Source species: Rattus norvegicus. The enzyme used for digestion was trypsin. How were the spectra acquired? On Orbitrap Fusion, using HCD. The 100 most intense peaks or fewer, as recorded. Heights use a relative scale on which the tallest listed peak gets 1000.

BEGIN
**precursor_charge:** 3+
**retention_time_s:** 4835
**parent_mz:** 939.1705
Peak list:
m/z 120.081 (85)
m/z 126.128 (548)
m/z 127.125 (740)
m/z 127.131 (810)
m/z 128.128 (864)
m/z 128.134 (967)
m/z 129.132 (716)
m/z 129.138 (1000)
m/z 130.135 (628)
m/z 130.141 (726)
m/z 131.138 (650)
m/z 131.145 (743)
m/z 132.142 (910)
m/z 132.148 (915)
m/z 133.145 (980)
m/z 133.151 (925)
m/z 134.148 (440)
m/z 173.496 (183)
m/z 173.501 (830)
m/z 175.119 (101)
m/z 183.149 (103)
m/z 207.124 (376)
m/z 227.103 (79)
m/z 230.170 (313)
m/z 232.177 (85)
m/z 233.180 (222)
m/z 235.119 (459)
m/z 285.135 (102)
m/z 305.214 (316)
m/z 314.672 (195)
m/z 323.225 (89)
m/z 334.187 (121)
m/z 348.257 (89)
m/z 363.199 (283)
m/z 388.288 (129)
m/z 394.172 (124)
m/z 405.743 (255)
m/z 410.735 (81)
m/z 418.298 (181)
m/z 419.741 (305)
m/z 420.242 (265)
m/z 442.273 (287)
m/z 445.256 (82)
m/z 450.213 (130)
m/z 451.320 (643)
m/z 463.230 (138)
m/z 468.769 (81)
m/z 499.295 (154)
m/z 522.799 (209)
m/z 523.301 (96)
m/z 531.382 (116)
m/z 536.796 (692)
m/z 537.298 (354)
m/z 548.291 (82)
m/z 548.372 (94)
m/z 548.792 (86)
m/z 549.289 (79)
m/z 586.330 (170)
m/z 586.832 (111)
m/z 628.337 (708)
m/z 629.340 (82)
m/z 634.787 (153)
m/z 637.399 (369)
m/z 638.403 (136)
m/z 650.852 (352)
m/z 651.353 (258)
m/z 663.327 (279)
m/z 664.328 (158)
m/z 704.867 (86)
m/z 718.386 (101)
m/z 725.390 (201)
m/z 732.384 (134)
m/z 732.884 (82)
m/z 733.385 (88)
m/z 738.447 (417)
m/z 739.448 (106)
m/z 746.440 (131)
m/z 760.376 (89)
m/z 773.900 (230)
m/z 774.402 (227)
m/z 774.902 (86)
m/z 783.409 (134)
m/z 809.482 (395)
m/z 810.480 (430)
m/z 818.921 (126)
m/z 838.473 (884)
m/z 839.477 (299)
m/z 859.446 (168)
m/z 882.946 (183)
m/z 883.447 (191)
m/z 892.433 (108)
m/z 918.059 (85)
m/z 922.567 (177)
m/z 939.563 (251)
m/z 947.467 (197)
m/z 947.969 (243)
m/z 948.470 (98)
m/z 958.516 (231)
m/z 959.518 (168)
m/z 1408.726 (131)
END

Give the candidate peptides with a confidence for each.
[TMTpro]-HGEPIPHVEYTAEEIATWK[TMTpro]
Certainty: 0.99

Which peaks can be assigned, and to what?
129.138 tag reporter; 133.145 tag reporter; 128.134 tag reporter; 133.151 tag reporter; 132.148 tag reporter; 132.142 tag reporter; 838.473 b5; 128.128 tag reporter; 127.131 tag reporter; 131.145 tag reporter; 127.125 tag reporter; 130.141 tag reporter; 129.132 tag reporter; 628.337 b3; 536.796 b7 2+; 131.138 tag reporter; 451.320 y1; 130.135 tag reporter; 126.128 tag reporter; 235.119 PH internal; 134.148 tag reporter; 810.480 a5; 738.447 y3; 809.482 y4; 207.124 PH-CO internal; 637.399 y2; 537.298 b7 2+ isotope; 650.852 b9 2+; 305.214 whole tag; 419.741 b5 2+; 839.477 b5 isotope; 442.273 b1; 363.199 b4 2+; 420.242 b5 2+ isotope; 651.353 b9 2+ isotope; 947.969 b14 2+ isotope; 773.900 b11-H2O 2+; 774.402 b11-H2O 2+ isotope; 725.390 b4; 947.467 b14 2+; 314.672 b3 2+; 883.447 b13 2+ isotope; 882.946 b13 2+; 922.567 y5; 586.330 b8 2+; 499.295 b2; 463.230 PHVE internal; 638.403 y2 isotope; 732.384 b10 2+; 334.187 PHV internal; 586.832 b8 2+ isotope; 739.448 y3 isotope; 948.470 b14 2+ 2nd isotope; 733.385 b10 2+ 2nd isotope; 774.902 b11-H2O 2+ 2nd isotope; 629.340 b3 isotope; 445.256 PIPH internal; 732.884 b10 2+ isotope; 410.735 b5-H2O 2+; 227.103 EP internal

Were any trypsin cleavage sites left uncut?
There are none.

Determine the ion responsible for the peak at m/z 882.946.
The peak at m/z 882.946 is b13 2+: the first 13 residues (HGEPIPHVEYTAE), charge 2+.

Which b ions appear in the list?
b1, b2, b3, b4, b5, b7, b8, b9, b10, b13 and b14.